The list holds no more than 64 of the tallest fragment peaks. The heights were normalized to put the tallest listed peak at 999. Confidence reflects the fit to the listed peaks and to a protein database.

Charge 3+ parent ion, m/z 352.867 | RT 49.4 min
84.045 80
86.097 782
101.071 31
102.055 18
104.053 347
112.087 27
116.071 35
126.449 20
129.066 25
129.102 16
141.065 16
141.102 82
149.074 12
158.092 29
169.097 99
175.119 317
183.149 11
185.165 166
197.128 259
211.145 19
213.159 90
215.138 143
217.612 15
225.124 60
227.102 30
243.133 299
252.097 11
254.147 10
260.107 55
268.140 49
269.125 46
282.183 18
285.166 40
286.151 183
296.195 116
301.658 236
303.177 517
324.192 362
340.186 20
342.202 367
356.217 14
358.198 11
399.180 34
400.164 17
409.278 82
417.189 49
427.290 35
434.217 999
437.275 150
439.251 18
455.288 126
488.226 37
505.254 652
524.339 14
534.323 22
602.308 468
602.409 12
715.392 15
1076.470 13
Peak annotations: 434.22 = y3 | 86.10 = imm(L/I) | 505.25 = y4 | 303.18 = y2 | 602.31 = y5 | 342.20 = b3 | 324.19 = b3-H2O | 104.05 = imm(M) | 175.12 = y1 | 243.13 = b2 | 301.66 = y5++ | 286.15 = y2-NH3 | 185.17 = LV-CO internal | 437.28 = b4-H2O | 215.14 = a2 | 455.29 = b4 | 169.10 = PA internal | 213.16 = LV internal | 141.10 = PA-CO internal | 84.05 = imm(E-H2O) | 225.12 = b2-H2O | 260.11 = MQ internal | 417.19 = y3-NH3 | 285.17 = y2-H2O | 488.23 = y4-NH3 | 427.29 = a4 | 101.07 = imm(Q) | 158.09 = y1-NH3 | 112.09 = imm(R-NH3) | 534.32 = b5-H2O | 211.15 = LP internal | 102.06 = a1 | 282.18 = LPA internal | 715.39 = y6 | 217.61 = y3++ | 358.20 = y6++ | 183.15 = LP-CO internal
Interpretation: ELVLPAMQR (0.99)
Modified residues: none | Chemical formula: C46H81N13O13S | Calculated monoisotopic mass: 1055.5798 Da | Share of listed intensity explained: 89% | Protein: Gamma interferon inducible lysosomal thiol reductase (SMACR_07058, A0A8S8ZDU8) | Protein positions: 187-195 | Organism: Sordaria macrospora | Precursor neutral mass: 1055.579 Da

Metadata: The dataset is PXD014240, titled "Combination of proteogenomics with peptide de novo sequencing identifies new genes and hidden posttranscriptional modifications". The sample is from Sordaria macrospora. Enzymatic digestion was performed using trypsin.